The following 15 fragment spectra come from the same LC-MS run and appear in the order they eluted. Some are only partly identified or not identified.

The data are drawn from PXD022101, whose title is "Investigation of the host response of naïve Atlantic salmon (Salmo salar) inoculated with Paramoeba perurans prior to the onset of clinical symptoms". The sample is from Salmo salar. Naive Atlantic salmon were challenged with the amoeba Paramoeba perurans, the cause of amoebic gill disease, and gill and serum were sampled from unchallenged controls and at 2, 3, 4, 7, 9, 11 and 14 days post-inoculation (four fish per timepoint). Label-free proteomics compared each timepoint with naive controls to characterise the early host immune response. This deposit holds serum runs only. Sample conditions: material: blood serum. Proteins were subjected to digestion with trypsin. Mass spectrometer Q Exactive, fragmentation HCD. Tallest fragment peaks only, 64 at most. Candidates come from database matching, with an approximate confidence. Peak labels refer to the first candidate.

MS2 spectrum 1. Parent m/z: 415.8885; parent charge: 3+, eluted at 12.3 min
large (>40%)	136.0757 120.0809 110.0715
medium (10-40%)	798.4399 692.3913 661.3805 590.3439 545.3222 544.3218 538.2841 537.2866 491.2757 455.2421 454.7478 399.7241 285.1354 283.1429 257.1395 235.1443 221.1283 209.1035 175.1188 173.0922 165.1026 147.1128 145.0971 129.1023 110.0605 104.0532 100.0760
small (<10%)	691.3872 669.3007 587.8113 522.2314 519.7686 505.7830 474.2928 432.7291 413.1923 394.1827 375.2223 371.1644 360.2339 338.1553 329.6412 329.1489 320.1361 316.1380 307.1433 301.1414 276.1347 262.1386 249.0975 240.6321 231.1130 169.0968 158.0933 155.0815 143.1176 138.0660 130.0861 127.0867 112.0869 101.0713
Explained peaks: y1 = 175.1188 | y2 = 360.2339 | y3 = 491.2757 | y4 = 590.3439 | y5 = 661.3805 | y6 = 798.4399 | y6 2+ = 399.7241 | y8 2+ = 537.2866 | y9 2+ = 587.8113 | b2 = 173.0922 | y1-NH3 = 158.0933 | y7-NH3 2+ = 455.2421 | b2-H2O = 155.0815 | a2 = 145.0971 | int(HA) = 209.1035 | int(FQ) = 276.1347 | int(FQH) = 413.1923 | Imm-Q = 101.0713 | Imm-M = 104.0532 | Imm-H = 110.0715 | Imm-R-NH3 = 112.0869 | Imm-F = 120.0809
First choice: ATFQHAVMK[+57.0215]R
Confidence: leaning
Observed mass: 1244.644 Da

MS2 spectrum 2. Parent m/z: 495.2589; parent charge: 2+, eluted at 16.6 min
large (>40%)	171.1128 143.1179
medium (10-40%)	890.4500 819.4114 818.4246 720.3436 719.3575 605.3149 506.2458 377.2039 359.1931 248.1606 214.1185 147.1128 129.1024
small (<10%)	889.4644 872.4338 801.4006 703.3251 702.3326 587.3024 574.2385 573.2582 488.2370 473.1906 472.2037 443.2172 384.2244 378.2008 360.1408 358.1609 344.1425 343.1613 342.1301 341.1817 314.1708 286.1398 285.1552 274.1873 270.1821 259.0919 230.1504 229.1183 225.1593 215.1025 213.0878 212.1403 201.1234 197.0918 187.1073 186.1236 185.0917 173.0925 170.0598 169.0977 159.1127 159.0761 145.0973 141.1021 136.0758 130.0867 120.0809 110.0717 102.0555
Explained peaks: y1 = 147.1128 | y2 = 248.1606 | y3 = 377.2039 | y4 = 506.2458 | y5 = 605.3149 | y6 = 720.3436 | y7 = 819.4114 | y8 = 890.4500 | b2 = 171.1128 | b3 = 270.1821 | y1-H2O = 129.1024 | y1-NH3 = 130.0867 | y2-H2O = 230.1504 | y3-H2O = 359.1931 | y4-H2O = 488.2370 | y5-H2O = 587.3024 | y6-H2O = 702.3326 | y7-H2O = 801.4006 | y8-H2O = 872.4338 | a2 = 143.1179 | int(VN[+0.9840]-CO) = 187.1073 | int(VE-CO) = 201.1234 | int(VN[+0.9840]) = 215.1025 | int(VE) = 229.1183 | int(EE) = 259.0919 | int(AVN[+0.9840]) = 286.1398 | int(VN[+0.9840]V) = 314.1708 | int(EET-H2O) = 342.1301 | int(VEE) = 358.1609 | int(EET) = 360.1408 | int(VN[+0.9840]VE) = 443.2172 | int(N[+0.9840]VEE) = 473.1906 | Imm-E = 102.0555
First choice: VAVN[+0.9840]VEETK
Confidence: fairly confident
Error: -4.5 ppm
Observed mass: 988.503 Da

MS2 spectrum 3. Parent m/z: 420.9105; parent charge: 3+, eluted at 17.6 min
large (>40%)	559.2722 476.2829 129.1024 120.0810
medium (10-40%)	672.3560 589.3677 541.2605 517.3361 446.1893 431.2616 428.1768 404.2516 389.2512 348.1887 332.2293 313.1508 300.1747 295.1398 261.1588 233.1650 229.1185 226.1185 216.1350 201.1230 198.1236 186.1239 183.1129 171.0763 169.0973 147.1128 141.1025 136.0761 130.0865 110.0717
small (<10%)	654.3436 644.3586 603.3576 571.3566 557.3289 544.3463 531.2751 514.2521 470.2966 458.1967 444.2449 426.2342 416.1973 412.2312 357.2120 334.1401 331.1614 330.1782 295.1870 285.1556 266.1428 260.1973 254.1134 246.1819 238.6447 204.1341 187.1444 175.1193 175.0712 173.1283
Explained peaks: y1 = 147.1128 | y2 = 332.2293 | y3 = 389.2512 | y4 = 476.2829 | y4 2+ = 238.6447 | y5 = 589.3677 | y5 2+ = 295.1870 | b3 = 331.1614 | b4 = 446.1893 | b5 = 559.2722 | b6 = 672.3560 | y1-H2O = 129.1024 | y1-NH3 = 130.0865 | y5-H2O = 571.3566 | b3-H2O = 313.1508 | b4-H2O = 428.1768 | b5-H2O = 541.2605 | b6-H2O = 654.3436 | a2 = 175.0712 | a5 = 531.2751 | a6 = 644.3586 | int(SGK[+57.0215]) = 330.1782 | int(KDL) = 357.2120 | int(SKDL) = 444.2449 | int(KDLL) = 470.2966
First choice: DSKDLLLSGK[+57.0215]K
Confidence: leaning
Observed mass: 1259.710 Da

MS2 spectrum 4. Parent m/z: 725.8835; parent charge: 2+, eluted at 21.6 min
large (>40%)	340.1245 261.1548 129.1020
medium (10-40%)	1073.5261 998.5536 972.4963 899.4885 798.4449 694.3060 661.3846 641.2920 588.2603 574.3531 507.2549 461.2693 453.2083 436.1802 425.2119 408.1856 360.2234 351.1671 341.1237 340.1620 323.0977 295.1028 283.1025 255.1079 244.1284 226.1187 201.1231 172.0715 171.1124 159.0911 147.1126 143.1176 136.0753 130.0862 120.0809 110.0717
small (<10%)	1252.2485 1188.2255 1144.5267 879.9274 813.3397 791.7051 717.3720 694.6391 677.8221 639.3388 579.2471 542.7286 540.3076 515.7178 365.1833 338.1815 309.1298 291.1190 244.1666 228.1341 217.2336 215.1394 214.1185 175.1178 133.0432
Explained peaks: y1 = 147.1126 | y2 = 261.1548 | y3 = 360.2234 | y4 = 461.2693 | y5 = 574.3531 | y6 = 661.3846 | y7 = 798.4449 | y8 = 899.4885 | y9 = 998.5536 | b2 = 172.0715 | b3 = 283.1025 | b4 = 340.1245 | b5 = 453.2083 | y1-H2O = 129.1020 | y1-NH3 = 130.0862 | y2-NH3 = 244.1284 | b4-NH3 = 323.0977 | b5-NH3 = 436.1802 | b10-H2O = 972.4963 | b11-H2O = 1073.5261 | a3 = 255.1079 | a5 = 425.2119 | p-NH3 2+ = 717.3720 | int(GL-CO) = 143.1176 | int(GL) = 171.1124 | int(VT) = 201.1231 | int(VN) = 214.1185 | int(LT) = 215.1394 | int(VTH) = 338.1815 | Imm-H = 110.0717
First choice: NGQ[-17.0265]GLVTHSLTVNK
Confidence: leaning
Could also be: N[-17.0265]GQGLVTHSLTVNK (doubtful)
The peaks do not settle the modification site.
Observed mass: 1449.752 Da

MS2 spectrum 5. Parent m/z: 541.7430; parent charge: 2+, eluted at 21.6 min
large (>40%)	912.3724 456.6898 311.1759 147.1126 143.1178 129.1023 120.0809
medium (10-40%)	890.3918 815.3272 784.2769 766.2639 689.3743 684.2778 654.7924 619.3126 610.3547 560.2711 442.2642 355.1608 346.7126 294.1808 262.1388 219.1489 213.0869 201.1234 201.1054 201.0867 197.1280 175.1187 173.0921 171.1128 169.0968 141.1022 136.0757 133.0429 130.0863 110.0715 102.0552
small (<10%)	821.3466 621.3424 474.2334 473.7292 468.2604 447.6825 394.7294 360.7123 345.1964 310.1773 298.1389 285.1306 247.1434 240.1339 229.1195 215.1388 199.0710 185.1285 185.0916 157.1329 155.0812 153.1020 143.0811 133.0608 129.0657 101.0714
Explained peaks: y1 = 147.1126 | y2 = 262.1388 | y6 = 684.2778 | y7 = 815.3272 | y8 = 912.3724 | y8 2+ = 456.6898 | b2 = 171.1128 | b8 = 821.3466 | y1-H2O = 129.1023 | y1-NH3 = 130.0863 | y8-H2O 2+ = 447.6825 | b2-H2O = 153.1020 | a2 = 143.1178 | Imm-E = 102.0552
First choice: GLPMEAAEDK with a sodium ion in place of a proton (+21.982 Da); the site is not settled
Confidence: fairly confident
Observed mass: 1081.471 Da

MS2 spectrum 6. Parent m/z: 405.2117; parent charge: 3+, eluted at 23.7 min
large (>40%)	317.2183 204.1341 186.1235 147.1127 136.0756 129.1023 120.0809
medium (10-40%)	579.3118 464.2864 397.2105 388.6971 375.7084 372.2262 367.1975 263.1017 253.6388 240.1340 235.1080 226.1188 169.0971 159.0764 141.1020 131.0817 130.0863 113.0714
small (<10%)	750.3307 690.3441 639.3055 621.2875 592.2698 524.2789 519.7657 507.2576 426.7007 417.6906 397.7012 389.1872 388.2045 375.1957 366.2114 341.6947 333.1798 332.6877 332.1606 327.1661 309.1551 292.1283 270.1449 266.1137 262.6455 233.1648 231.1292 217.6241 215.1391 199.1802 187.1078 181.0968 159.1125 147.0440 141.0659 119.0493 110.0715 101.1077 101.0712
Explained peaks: y1 = 147.1127 | y2 = 204.1341 | y3 = 317.2183 | y3 2+ = 159.1125 | y4 = 464.2864 | y5 = 579.3118 | b2 = 159.0764 | b4 = 507.2576 | y1-H2O = 129.1023 | y1-NH3 = 130.0863 | y2-H2O = 186.1235 | y2-NH3 = 187.1078 | y6-NH3 = 690.3441 | y8-NH3 2+ = 519.7657 | b2-H2O = 141.0659 | b3-NH3 = 327.1661 | b5-H2O 2+ = 309.1551 | a2 = 131.0817 | int(DF-CO) = 235.1080 | int(DF) = 263.1017 | int(YQ) = 292.1283 | int(K[+57.0215]YQD) = 592.2698 | Imm-Q = 101.0712 | Imm-K = 101.1077 | Imm-F = 120.0809 | Imm-Y = 136.0756
First choice: GTK[+57.0215]YQDFLGK
Confidence: leaning
Observed mass: 1212.613 Da

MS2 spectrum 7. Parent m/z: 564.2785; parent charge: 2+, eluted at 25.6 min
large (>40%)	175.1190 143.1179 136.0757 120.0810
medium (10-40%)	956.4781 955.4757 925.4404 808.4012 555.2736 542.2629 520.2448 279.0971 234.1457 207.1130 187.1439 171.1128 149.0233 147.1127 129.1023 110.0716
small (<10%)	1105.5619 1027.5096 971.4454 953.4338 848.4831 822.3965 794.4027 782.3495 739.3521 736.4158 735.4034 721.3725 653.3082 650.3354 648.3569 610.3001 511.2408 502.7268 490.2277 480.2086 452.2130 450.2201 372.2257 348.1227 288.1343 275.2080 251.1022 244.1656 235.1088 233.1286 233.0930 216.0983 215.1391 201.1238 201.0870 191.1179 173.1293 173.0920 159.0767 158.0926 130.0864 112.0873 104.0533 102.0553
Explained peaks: no ion series assigned
First choice: not identified
Observed mass: 1126.542 Da

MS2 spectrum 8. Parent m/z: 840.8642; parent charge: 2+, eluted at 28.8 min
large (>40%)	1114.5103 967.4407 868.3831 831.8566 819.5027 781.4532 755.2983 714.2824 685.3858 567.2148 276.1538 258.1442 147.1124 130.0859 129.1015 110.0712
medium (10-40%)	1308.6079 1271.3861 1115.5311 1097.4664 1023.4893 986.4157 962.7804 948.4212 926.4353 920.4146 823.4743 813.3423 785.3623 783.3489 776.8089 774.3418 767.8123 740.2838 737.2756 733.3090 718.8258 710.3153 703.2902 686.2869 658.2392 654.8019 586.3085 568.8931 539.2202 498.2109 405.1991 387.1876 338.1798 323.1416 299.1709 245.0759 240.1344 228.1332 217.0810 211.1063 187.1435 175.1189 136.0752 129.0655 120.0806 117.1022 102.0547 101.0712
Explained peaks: y1 = 147.1124 | y2 = 276.1538 | y4 = 498.2109 | y5 = 658.2392 | y6 = 755.2983 | y7 = 868.3831 | y8 = 967.4407 | y9 = 1114.5103 | y11 = 1308.6079 | y11 2+ = 654.8019 | y12 2+ = 718.8258 | y13 2+ = 783.3489 | b2 = 245.0759 | b5 = 567.2148 | b6 = 714.2824 | b7 = 813.3423 | b8 = 926.4353 | b9 = 1023.4893 | b12 2+ = 703.2902 | b13 2+ = 767.8123 | y1-H2O = 129.1015 | y1-NH3 = 130.0859 | y2-H2O = 258.1442 | y6-H2O = 737.2756 | y12-NH3 2+ = 710.3153 | y13-H2O 2+ = 774.3418 | a2 = 217.0810 | a5 = 539.2202 | a6 = 686.2869 | p-H2O 2+ = 831.8566 | Imm-Q = 101.0712 | Imm-E = 102.0547 | Imm-H = 110.0712 | Imm-F = 120.0806
First choice: DEQGHFVLPC[+57.0215]AEEK and a sodium ion in place of a proton (+21.982 Da), position not fixed by the fragments
Confidence: fairly confident
Species: Salmo salar
Observed mass: 1679.714 Da

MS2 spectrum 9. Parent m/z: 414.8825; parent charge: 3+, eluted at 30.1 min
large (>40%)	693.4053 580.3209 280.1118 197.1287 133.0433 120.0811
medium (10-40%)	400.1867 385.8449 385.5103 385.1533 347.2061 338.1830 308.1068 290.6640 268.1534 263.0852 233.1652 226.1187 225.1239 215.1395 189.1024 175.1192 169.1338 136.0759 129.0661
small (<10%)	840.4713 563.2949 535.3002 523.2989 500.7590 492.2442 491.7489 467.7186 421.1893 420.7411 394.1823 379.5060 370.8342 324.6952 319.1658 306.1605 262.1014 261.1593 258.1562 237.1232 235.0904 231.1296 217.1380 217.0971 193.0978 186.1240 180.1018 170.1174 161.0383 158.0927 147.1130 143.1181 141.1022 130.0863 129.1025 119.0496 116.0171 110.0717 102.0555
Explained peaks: y1 = 175.1192 | y2 = 338.1830 | y3 = 523.2989 | y4 = 580.3209 | y4 2+ = 290.6640 | y5 = 693.4053 | y5 2+ = 347.2061 | y6 = 840.4713 | y6 2+ = 420.7411 | y7 2+ = 500.7590 | y1-NH3 = 158.0927 | y4-NH3 = 563.2949 | y7-NH3 2+ = 492.2442 | b2-H2O = 225.1239 | b3-H2O = 385.1533 | a1 = 102.0555 | a2 = 215.1395 | int(IC[+57.0215]F) = 421.1893 | Imm-F = 120.0811 | Imm-C(cam) = 133.0433 | Imm-Y = 136.0759
First choice: EIC[+57.0215]FLGK[+57.0215]YR
Confidence: fairly confident
Error: +2.4 ppm
Observed mass: 1241.626 Da

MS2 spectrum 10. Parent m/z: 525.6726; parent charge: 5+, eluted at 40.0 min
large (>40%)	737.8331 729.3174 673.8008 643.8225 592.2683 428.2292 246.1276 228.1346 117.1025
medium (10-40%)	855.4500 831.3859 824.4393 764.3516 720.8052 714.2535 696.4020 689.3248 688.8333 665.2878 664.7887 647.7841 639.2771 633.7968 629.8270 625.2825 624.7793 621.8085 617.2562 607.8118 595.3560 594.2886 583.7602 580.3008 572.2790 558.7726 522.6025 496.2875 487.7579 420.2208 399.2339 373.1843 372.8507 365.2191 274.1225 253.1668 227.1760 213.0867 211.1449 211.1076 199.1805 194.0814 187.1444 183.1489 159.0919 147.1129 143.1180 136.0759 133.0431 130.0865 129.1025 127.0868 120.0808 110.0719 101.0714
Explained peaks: y1 = 147.1129 | y3 = 365.2191 | y7 = 855.4500 | y7 2+ = 428.2292 | y14 2+ = 831.3859 | b3 = 399.2339 | b4 = 496.2875 | b5 = 595.3560 | b6 = 696.4020 | b10 2+ = 558.7726 | b11 2+ = 594.2886 | b12 2+ = 643.8225 | y1-H2O = 129.1025 | y1-NH3 = 130.0865 | b2-NH3 = 253.1668 | b2-NH3 2+ = 127.0868 | Imm-Q = 101.0714 | Imm-H = 110.0719 | Imm-F = 120.0808 | Imm-C(cam) = 133.0431
First choice: LREPVTLGPDAVPIC[+57.0215]LPQQHFAK + a calcium ion in place of two protons (+37.947 Da) (site open)
Confidence: fairly confident
Species: Salmo salar
Observed mass: 2623.327 Da

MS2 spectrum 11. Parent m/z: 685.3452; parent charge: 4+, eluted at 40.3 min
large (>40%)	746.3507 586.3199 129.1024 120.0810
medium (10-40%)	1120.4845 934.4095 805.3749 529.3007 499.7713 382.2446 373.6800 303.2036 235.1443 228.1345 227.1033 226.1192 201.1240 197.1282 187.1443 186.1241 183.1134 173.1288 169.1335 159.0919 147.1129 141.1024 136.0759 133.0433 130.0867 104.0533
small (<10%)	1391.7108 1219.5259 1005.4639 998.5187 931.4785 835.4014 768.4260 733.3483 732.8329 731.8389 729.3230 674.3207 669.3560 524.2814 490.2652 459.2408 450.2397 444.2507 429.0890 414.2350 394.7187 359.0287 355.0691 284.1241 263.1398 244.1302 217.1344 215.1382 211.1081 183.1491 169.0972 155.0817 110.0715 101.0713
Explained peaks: y1 = 147.1129 | y3 = 303.2036 | y5 = 529.3007 | y6 = 586.3199 | y7 = 746.3507 | y7 2+ = 373.6800 | y9 = 934.4095 | y10 = 1005.4639 | y11 = 1120.4845 | y12 = 1219.5259 | y13 2+ = 674.3207 | y14 2+ = 731.8389 | y15 2+ = 805.3749 | b2 = 197.1282 | b7 = 768.4260 | b12 = 1391.7108 | b17 2+ = 931.4785 | y1-H2O = 129.1024 | y1-NH3 = 130.0867 | y4-H2O = 414.2350 | y7-NH3 = 729.3230 | b9-H2O = 998.5187 | b9-H2O 2+ = 499.7713 | a2 = 169.1335 | int(GP) = 155.0817 | int(TL-CO) = 187.1443 | int(TL) = 215.1382 | int(PE) = 227.1033 | int(DK) = 244.1302 | int(GPE) = 284.1241 | int(PVK[+57.0215]) = 382.2446 | int(FDKV) = 490.2652 | int(PVK[+57.0215]EGT) = 669.3560 | Imm-M = 104.0533 | Imm-F = 120.0810 | Imm-C(cam) = 133.0433
First choice: VPVK[+57.0215]EGTFTLFDKVDAGMC[+57.0215]GPEGVK
Confidence: leaning
Observed mass: 2737.352 Da

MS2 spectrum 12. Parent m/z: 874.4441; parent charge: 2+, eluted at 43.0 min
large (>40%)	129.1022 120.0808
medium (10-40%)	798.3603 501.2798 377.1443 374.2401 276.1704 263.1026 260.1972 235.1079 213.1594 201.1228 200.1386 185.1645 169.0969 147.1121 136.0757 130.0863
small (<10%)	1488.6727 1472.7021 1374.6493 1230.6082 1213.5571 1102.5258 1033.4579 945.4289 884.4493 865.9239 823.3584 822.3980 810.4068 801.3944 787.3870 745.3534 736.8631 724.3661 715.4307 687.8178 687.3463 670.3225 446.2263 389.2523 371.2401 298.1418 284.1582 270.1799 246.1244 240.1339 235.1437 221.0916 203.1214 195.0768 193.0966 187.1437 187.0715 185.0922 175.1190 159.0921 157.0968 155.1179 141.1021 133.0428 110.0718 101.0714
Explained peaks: y1 = 147.1121 | y2 = 260.1972 | y3 = 374.2401 | y6 = 715.4307 | y9 = 1102.5258 | y10 = 1230.6082 | y12 = 1472.7021 | y12 2+ = 736.8631 | b2 = 276.1704 | b3 = 389.2523 | b8 = 1033.4579 | b11 = 1374.6493 | b11 2+ = 687.8178 | b12 = 1488.6727 | b13 2+ = 801.3944 | y1-H2O = 129.1022 | y1-NH3 = 130.0863 | y10-NH3 = 1213.5571 | b3-H2O = 371.2401 | b4-NH3 = 501.2798 | p-NH3 2+ = 865.9239 | Imm-Q = 101.0714 | Imm-F = 120.0808 | Imm-Y = 136.0757
First choice: FKLEQSYDLIDNLK plus a sodium ion in place of a proton (+21.982 Da), site not determined
Confidence: fairly confident
Observed mass: 1746.874 Da

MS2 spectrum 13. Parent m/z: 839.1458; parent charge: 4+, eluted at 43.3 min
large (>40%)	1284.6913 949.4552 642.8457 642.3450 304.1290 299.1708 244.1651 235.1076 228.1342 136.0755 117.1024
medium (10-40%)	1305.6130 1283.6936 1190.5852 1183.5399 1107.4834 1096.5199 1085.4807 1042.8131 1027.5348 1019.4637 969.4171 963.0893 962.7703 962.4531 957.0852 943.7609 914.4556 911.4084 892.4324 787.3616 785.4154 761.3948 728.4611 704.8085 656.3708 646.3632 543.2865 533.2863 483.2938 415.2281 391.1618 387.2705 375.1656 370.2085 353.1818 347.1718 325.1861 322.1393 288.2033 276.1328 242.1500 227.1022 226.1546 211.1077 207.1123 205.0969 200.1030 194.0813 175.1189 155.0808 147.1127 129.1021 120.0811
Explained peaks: y1 = 147.1127 | y2 = 244.1651 | y4 = 415.2281 | y5 = 543.2865 | y6 = 656.3708 | y7 = 785.4154 | y8 = 914.4556 | y9 = 1027.5348 | y11 = 1305.6130 | y20 2+ = 1085.4807 | y30 3+ = 1042.8131 | b2 = 228.1342 | b3 = 299.1708 | b4 = 370.2085 | y1-H2O = 129.1021 | y2-H2O = 226.1546 | b2-NH3 = 211.1077 | b4-NH3 = 353.1818 | int(AAV) = 242.1500 | int(AVGP) = 325.1861 | Imm-Y = 136.0755
First choice: VQAAVGPMTESLGEGQGQAAKDYIEELQGNPK with a calcium ion in place of two protons (+37.947 Da) (unlocalised)
Confidence: tentative
Observed mass: 3352.554 Da

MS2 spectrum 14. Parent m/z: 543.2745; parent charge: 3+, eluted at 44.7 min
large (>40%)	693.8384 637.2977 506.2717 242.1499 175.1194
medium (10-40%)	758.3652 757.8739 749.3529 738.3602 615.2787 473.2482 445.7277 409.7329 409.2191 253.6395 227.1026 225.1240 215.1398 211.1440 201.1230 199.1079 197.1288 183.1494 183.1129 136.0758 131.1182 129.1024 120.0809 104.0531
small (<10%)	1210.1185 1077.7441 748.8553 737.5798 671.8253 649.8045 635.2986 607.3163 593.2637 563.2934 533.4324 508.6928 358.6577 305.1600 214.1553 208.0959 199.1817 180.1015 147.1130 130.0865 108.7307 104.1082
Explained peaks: y1 = 175.1194 | y3 = 409.2191 | y4 = 506.2717 | y4 2+ = 253.6395 | y5 = 607.3163 | y6 = 738.3602 | y11 2+ = 637.2977 | y12 2+ = 693.8384 | y13 2+ = 757.8739 | b2 = 242.1499 | y2-NH3 = 305.1600 | y13-H2O 2+ = 748.8553 | y13-NH3 2+ = 749.3529 | b2-NH3 = 225.1240 | a2 = 214.1553 | int(LP-CO) = 183.1494 | int(IT-H2O) = 197.1288 | int(TP) = 199.1079 | int(LP) = 211.1440 | int(IT) = 215.1398 | Imm-M = 104.0531 | Imm-F = 120.0809
First choice: IQLPITSDMTPSFR with a sodium ion in place of a proton (+21.982 Da) (unlocalised)
Confidence: fairly confident
Species: Salmo salar
Observed mass: 1626.802 Da

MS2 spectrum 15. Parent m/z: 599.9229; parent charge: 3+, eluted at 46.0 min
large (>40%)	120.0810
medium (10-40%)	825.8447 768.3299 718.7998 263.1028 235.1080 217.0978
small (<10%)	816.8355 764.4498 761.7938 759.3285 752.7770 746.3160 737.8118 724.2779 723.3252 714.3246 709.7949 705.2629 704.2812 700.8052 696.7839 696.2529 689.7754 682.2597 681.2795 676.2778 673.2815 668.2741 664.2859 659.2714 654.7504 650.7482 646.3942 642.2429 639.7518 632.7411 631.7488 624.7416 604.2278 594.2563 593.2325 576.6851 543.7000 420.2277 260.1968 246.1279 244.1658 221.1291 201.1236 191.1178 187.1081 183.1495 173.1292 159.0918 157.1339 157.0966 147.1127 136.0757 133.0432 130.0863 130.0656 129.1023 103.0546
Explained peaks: y1 = 147.1127 | y2 = 260.1968 | y3 = 420.2277 | y5 = 646.3942 | y11 2+ = 668.2741 | y12 2+ = 718.7998 | y13 2+ = 768.3299 | y14 2+ = 825.8447 | b2 = 263.1028 | y1-H2O = 129.1023 | y1-NH3 = 130.0863 | y11-H2O 2+ = 659.2714 | y12-H2O 2+ = 709.7949 | y13-H2O 2+ = 759.3285 | y14-H2O 2+ = 816.8355 | a2 = 235.1080 | int(VT-CO) = 173.1292 | int(VT) = 201.1236 | Imm-F = 120.0810 | Imm-C(cam) = 133.0432
First choice: FDVTGSC[+57.0215]SMELLC[+57.0215]IK and a calcium ion in place of two protons (+37.947 Da), position not fixed by the fragments
Confidence: fairly confident
Observed mass: 1796.747 Da